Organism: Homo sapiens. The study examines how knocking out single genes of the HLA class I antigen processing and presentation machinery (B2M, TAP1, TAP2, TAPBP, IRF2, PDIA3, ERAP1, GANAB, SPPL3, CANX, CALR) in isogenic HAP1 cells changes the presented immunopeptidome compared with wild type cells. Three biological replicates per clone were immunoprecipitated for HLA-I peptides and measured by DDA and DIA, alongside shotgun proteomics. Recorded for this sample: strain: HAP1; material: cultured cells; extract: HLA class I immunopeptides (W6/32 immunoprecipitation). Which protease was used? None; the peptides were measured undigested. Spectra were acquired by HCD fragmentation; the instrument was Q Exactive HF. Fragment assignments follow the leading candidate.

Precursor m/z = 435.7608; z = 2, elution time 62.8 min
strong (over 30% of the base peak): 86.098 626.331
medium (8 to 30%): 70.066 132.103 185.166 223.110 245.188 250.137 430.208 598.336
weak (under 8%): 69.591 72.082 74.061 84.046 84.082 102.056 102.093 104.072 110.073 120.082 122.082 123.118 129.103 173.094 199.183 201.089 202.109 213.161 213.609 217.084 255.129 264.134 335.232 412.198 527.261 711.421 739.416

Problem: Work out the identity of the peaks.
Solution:
132.103: y1 +L
245.188: y2 +L
430.208: b4
527.261: b5 +P
264.134: b5(2+)
626.331: b6 +V
739.416: b7 +L
412.198: b4-H2O
255.129: b5-H2O(2+)
598.336: a6
711.421: a7
185.166: internal VL-CO
213.161: internal VL
70.066: imm(P)
72.082: imm(V)
84.046: imm(E-H2O)
86.098: imm(L/I)
102.056: imm(E)

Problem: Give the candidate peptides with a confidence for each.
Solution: REGSPVLL
Estimated confidence: very likely

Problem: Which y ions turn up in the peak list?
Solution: y1 and y2.

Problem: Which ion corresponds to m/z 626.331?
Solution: Peak at m/z 626.331, assigned b6: the first 6 residues (REGSPV), charge 1+.

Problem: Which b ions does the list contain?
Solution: b4, b5, b6 and b7.